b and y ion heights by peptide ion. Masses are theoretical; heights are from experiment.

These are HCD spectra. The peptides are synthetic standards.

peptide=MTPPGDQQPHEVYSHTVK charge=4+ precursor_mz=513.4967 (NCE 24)
147.113 2 y1
233.095 15 b2
246.181 1 y2
347.229 1 y3
399.540 1 y10+++
484.913 1 y12+++
550.280 1 y9++
574.613 20 y15+++
598.807 4 y10++
606.964 100 y16+++
640.646 2 y17+++
726.865 1 y12++
734.383 1 y6
784.379 1 y13++
812.889 2 y14++
833.452 1 y7
861.416 4 y15++
962.494 1 y8
1196.606 1 y10

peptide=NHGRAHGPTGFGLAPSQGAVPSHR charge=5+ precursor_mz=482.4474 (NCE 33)
175.119 11 y1
200.109 1 y3++
248.635 23 y4++
252.109 9 b2
312.178 3 y2
345.849 2 y10+++
362.198 1 y7++
365.678 10 b7++
369.528 2 y11+++
397.192 3 b12+++
399.210 10 y3
414.205 2 b8++
426.228 3 y8++
426.230 3 y13+++
464.728 6 b9++
465.232 5 b4
469.744 4 y9++
493.239 26 b10++
496.263 85 y4
518.270 30 y10++
536.269 3 b5
553.789 9 y11++
566.773 14 b11++
581.620 2 b18+++
595.284 100 b12++
638.322 14 b20+++
638.841 6 y13++
651.826 31 b13++
666.368 6 y6
673.328 11 b6
687.345 18 b14++
723.390 26 y7
730.349 6 b7
851.448 7 y8
938.480 13 y9

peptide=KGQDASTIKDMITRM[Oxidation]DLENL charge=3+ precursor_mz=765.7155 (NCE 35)
132.102 59 y1
186.124 22 b2
246.145 63 y2
294.143 36 b6++
314.182 29 b3
375.187 8 y3
429.209 56 b4
500.246 35 b5
504.245 12 y8++
522.770 100 b10++
587.278 26 b6
588.290 35 b11++
603.298 40 y5
626.307 8 y10++
688.326 73 b7
695.356 11 b13++
773.406 45 b14++
801.410 98 b8
904.438 44 b16++
1007.483 26 y8
1025.501 20 b18++
1044.532 20 b10
1082.522 11 b19++